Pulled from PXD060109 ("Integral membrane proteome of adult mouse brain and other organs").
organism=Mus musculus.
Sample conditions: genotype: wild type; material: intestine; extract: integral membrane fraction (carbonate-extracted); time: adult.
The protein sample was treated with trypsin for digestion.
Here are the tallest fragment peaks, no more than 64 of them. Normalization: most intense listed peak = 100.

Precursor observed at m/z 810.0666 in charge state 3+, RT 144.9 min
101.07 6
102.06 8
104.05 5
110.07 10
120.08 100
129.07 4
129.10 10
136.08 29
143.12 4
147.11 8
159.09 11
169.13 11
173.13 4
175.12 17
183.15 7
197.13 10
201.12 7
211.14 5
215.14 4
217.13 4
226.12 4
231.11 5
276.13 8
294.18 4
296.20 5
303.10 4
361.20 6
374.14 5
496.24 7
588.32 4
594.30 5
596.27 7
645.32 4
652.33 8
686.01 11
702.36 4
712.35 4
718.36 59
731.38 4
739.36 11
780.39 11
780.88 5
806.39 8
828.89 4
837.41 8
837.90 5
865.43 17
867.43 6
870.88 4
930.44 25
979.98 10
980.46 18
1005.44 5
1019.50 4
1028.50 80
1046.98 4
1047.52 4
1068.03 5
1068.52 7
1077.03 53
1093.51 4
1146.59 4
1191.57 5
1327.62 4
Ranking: none found